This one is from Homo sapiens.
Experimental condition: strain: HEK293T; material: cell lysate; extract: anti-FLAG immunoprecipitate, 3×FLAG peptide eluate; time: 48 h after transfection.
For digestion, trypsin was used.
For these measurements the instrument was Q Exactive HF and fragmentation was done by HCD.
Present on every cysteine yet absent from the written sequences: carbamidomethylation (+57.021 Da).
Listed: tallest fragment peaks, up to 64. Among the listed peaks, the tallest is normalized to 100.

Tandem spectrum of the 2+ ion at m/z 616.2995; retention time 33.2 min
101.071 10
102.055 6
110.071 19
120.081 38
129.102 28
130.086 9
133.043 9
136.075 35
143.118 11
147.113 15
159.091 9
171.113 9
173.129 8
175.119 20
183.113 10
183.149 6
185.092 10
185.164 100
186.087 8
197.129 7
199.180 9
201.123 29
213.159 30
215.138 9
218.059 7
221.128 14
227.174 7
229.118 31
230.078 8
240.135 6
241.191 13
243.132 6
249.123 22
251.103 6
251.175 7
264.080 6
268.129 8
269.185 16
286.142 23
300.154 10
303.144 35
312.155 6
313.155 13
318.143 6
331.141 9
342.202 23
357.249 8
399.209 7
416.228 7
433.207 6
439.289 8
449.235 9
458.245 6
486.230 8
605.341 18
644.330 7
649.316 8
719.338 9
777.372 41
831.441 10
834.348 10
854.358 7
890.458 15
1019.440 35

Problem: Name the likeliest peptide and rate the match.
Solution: VIGQDSSEIHF
Estimated probability: 99%

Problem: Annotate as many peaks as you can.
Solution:
101.071	Imm-Q
102.055	Imm-E
110.071	Imm-H
120.081	Imm-F
185.164	a2+
213.159	b2+
303.144	y2+
416.228	y3+
719.338	y6+
1019.440	y9+

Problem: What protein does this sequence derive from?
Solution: Small ubiquitin-related modifier 1 (SUMO1, P63165), residues 26 to 36 (shared; other genes: 1).